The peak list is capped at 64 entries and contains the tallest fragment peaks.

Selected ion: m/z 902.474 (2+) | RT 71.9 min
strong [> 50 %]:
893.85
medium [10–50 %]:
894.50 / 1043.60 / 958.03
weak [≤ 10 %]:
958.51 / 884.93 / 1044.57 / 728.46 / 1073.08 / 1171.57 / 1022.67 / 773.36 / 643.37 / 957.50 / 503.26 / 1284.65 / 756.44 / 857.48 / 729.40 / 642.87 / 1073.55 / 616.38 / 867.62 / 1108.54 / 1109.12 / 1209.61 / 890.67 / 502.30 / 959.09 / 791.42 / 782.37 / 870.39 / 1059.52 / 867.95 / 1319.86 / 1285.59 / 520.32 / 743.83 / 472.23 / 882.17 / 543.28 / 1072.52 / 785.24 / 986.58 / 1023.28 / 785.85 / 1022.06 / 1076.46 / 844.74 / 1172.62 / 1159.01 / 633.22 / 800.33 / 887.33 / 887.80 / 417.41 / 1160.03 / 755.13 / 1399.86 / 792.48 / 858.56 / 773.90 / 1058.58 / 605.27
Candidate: QLYDLKGEEPTINGVK
Probability correct: 99%
Other possibilities: none
Chemical formula: C80H130N20O27 | Monoisotopic mass: 1802.9414 Da | Cleavages seen: 5 of 15 | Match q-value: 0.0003 | Protein's organism: Prymnesium parvum
Peak identities: b4-H2O at 502.30 | b4-NH3 at 503.26 | b4 at 520.32 | b5-NH3 at 616.38 | y12²⁺ at 642.87 | y7 at 728.46 | y7 iso1 at 729.40 | y8 at 857.48 | y8 iso1 at 858.56 | prec-H2O²⁺ at 893.85 | y10 at 1043.60 | y10 iso1 at 1044.57 | b9-NH3 at 1059.52 | y11 at 1171.57 | y11 iso1 at 1172.62 | y12 at 1284.65 | y12 iso1 at 1285.59

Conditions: Source organism: Prymnesium parvum. Experimental condition: strain: 12B1; material: lyophilized cell pellet; extract: tryptic peptides (urea/SDS lysate). The digest was prepared with trypsin. Spectra from Orbitrap Fusion, fragmentation method CID. Fragment m/z values are accurate only to about 0.5.